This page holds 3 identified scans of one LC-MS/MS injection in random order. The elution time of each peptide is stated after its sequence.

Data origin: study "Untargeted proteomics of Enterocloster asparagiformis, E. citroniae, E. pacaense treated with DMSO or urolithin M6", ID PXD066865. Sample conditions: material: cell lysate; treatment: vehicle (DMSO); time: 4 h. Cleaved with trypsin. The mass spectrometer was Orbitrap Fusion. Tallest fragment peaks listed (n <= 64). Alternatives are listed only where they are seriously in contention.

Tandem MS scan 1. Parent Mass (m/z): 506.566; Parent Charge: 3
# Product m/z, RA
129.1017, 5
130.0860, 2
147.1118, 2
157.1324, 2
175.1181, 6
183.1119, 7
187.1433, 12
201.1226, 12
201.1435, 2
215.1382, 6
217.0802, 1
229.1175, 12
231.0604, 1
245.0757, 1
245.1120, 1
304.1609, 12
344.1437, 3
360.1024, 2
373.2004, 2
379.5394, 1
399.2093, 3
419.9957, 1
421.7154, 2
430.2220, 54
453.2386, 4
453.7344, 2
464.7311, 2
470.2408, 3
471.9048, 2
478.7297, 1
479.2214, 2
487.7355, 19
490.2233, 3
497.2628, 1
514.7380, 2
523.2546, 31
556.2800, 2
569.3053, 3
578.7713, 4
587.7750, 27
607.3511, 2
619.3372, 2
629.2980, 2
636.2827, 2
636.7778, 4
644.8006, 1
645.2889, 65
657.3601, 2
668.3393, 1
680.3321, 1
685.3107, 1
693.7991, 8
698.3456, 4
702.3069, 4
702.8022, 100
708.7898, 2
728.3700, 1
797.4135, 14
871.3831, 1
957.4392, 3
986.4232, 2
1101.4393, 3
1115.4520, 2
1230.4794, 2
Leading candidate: IDDEAN(+0.98)NVRGEER
How sure: strong, 90%
Lower-ranked matches: IDDEANN(+0.98)VRGEER (very weak, 5%)
These differ only in where the modification sits.
Ion assignments for the first candidate: 175.12 = y(1)+, 201.12 = a(2)+, 217.08 = int DE-CO, 229.12 = b(2)+, 231.06 = int DD, 245.08 = int DE, 304.16 = y(2)+, 344.14 = b(3)+, 360.10 = int DDE, 373.20 = y(6)++, 430.22 = y(7)++, 478.73 = y(8)-H2O++, 479.22 = y(8)-NH3++, 487.74 = y(8)++, 490.22 = y(4)+, 514.74 = b(9)++, 523.25 = y(9)++, 578.77 = y(10)-H2O++, 587.78 = y(10)++, 629.30 = y(5)-NH3+, 636.28 = y(11)-H2O++, 636.78 = y(11)-NH3++, 645.29 = y(11)++, 693.80 = y(12)-H2O++, 702.80 = y(12)++, 728.37 = y(6)-NH3+, 957.44 = y(8)-NH3+
tR = 36.8 min

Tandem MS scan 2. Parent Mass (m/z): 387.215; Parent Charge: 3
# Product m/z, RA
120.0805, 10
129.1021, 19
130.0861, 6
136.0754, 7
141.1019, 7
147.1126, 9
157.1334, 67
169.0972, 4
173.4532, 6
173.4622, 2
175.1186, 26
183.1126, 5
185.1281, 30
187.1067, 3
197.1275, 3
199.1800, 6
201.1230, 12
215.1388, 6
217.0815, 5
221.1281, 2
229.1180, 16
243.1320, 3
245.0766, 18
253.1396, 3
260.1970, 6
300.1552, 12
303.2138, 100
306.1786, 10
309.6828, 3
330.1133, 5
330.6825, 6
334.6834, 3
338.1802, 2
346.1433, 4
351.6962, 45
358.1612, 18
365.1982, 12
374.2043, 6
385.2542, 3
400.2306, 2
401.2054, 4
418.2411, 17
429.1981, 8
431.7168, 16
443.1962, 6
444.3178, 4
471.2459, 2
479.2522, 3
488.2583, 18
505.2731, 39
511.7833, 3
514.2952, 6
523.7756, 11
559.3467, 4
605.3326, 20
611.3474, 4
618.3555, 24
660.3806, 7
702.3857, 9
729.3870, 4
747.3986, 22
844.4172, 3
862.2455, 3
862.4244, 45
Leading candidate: IALDELSN(+0.98)KR
How sure: very strong, 99%
Ion assignments: 157.13 = a(2)+, 175.12 = y(1)+, 183.11 = int LS-H2O, 185.13 = b(2)+, 201.12 = int LS, 215.14 = int EL-CO, 217.08 = int DE-CO, 229.12 = int LD, 243.13 = int EL, 245.08 = int DE, 253.14 = y(4)++, 300.16 = int ALD, 303.21 = y(2)+, 309.68 = y(5)++, 358.16 = int LDE, 365.20 = y(6)-H2O++, 374.20 = y(6)++, 400.23 = y(3)-H2O+, 418.24 = y(3)+, 429.20 = int ALDE, 431.72 = y(7)++, 471.25 = int LDEL, 479.25 = y(8)-H2O++, 488.26 = y(8)++, 505.27 = y(4)+, 523.78 = y(9)++, 618.36 = y(5)+, 729.39 = y(6)-H2O+, 747.40 = y(6)+, 844.42 = y(7)-H2O+, 862.42 = y(7)+
tR = 65.4 min

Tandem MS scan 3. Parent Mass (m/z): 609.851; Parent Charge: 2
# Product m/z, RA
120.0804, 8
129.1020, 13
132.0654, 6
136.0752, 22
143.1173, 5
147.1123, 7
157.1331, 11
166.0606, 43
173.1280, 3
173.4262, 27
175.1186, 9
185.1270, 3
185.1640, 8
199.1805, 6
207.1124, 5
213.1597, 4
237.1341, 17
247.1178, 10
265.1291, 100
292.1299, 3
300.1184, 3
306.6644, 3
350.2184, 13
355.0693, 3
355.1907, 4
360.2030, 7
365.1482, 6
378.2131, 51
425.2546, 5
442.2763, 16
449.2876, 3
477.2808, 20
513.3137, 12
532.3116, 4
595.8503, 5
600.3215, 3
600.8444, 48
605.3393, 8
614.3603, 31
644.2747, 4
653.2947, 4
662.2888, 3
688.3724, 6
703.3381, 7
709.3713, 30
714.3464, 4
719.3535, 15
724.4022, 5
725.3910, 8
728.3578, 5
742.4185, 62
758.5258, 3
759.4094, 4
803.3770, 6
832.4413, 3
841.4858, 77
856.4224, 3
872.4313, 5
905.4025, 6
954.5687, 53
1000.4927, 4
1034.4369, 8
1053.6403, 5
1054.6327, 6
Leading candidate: (+27.99)-HVIVQTAPAVR
How sure: strong, 85%
Ion assignments: 166.06 = b(1)+, 175.12 = y(1)+, 185.16 = int VI-CO, 213.16 = int VI, 237.13 = a(2)+, 247.12 = b(2)-H2O+, 265.13 = b(2)+, 350.22 = a(3)+, 360.20 = b(3)-H2O+, 378.21 = b(3)+, 425.25 = y(4)-NH3+, 442.28 = y(4)+, 449.29 = a(4)+, 477.28 = b(4)+, 513.31 = y(5)+, 600.84 = p-H2O++, 605.34 = b(5)+, 614.36 = y(6)+, 688.37 = b(6)-H2O+, 724.40 = y(7)-H2O+, 725.39 = y(7)-NH3+, 742.42 = y(7)+, 759.41 = b(7)-H2O+, 841.49 = y(8)+, 954.57 = y(9)+, 1053.64 = y(10)+
tR = 68.2 min